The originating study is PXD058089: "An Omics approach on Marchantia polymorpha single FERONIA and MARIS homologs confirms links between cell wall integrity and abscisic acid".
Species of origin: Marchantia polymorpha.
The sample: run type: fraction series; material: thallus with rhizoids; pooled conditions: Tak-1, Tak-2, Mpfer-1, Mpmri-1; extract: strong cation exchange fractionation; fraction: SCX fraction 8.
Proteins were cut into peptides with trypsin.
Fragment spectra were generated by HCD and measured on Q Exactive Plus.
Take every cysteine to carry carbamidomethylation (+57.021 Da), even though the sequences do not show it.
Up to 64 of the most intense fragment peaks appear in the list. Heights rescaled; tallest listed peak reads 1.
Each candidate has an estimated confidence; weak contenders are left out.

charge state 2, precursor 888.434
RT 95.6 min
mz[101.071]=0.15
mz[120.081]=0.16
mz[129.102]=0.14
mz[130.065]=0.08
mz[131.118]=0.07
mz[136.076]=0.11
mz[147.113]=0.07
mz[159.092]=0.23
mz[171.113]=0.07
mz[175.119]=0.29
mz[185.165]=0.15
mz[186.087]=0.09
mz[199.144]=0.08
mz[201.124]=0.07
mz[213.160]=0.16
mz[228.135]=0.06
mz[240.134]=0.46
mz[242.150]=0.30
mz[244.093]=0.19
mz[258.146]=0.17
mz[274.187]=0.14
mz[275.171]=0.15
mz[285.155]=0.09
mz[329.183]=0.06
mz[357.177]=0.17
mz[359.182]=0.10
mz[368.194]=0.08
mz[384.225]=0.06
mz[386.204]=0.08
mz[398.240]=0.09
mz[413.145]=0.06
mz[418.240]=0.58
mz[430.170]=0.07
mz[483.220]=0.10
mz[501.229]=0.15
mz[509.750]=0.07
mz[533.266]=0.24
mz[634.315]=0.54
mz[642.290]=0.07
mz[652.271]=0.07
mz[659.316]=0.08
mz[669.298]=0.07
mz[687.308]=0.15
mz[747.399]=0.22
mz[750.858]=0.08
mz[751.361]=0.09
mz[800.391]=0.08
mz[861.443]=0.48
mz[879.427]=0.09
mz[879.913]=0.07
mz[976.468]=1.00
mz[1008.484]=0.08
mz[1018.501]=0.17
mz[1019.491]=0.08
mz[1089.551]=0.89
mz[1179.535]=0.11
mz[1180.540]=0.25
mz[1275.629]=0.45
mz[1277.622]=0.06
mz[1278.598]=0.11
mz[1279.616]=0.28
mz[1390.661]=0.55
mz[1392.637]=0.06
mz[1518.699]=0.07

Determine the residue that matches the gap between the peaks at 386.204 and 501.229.
A difference of 115.025 is observed; it matches aspartate (D), residue mass 115.027.

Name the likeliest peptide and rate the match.
GSLQDWLDNLTDGSVR
Assignment confidence: very strong

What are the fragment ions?
Imm-Q 101.071, Imm-W 159.092, y1 175.119, internal-SL 201.124, internal-NL 228.135, b3-H2O 240.134, internal-LQ 242.150, internal-QD 244.093, b3 258.146, y2 274.187, internal-SLQ 329.183, internal-LQD 357.177, b4-H2O 368.194, b4 386.204, y4 418.240, internal-QDW 430.170, b5-H2O 483.220, b5 501.229, y5 533.266, y6 634.315, a6 659.316, b6-H2O 669.298, b6 687.308, y7 747.399, y13-H2O++ 750.858, y13-H2O++ 13C 751.361, b7 800.391, y8 861.443, prec-H2O++ 879.427, prec-NH3++ 879.913, y9 976.468, y10 1089.551, y11 1275.629, y12 1390.661

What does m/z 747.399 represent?
The ion at m/z 747.399 is y7, corresponding to the last 7 residues (LTDGSVR), charge 1+.

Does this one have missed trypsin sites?
There are none.

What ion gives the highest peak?
The ion y9 gives the peak at m/z 976.468; it corresponds to the last 9 residues (DNLTDGSVR), charge 1+.

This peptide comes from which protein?
Uncharacterized protein (Mp_5g00410, A0AAF6BDF8), residues 1049 to 1064.